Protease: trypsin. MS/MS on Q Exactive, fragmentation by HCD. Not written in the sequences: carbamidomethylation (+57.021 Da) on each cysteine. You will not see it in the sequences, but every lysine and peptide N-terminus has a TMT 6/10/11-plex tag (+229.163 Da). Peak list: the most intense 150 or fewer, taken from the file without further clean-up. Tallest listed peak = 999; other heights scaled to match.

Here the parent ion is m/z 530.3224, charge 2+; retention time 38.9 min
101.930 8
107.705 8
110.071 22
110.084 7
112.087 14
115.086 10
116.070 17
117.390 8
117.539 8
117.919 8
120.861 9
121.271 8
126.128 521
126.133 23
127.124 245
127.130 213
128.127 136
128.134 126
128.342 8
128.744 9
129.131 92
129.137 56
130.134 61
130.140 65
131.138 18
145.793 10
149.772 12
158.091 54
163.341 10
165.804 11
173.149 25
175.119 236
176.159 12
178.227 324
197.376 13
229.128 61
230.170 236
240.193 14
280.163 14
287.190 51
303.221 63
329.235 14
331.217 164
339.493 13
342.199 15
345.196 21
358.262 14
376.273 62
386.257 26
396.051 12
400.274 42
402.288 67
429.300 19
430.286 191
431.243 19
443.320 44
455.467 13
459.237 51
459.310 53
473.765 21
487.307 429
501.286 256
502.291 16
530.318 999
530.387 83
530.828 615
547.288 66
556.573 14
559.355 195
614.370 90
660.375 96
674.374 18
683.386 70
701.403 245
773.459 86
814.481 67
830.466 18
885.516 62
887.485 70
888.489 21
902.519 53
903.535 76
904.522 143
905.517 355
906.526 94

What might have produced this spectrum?
GVDLSLAR 99%

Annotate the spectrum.
530.318: p++, 126.128: reporter ion, 501.286: b3, 127.124: reporter ion, 701.403: b5, 175.119: y1, 230.170: tag ion, 127.130: reporter ion, 559.355: y5, 128.127: reporter ion, 128.134: reporter ion, 129.131: reporter ion, 614.370: b4, 773.459: y7, 683.386: b5-H2O, 814.481: b6, 130.140: reporter ion, 885.516: b7, 229.128: y2-NH3, 130.134: reporter ion, 129.137: reporter ion, 158.091: y1-NH3, 287.190: b1, 386.257: b2, 126.133: reporter ion, 131.138: reporter ion, 674.374: y6, 502.291: b3 isotope, 112.087: immonium R-NH3, 358.262: a2

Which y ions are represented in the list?
y1, y5, y6 and y7.

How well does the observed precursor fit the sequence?
The error is +1.5 ppm relative to the theoretical m/z of 530.3216.

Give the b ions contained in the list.
b1, b2, b3, b4, b5, b6 and b7.

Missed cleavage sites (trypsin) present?
None.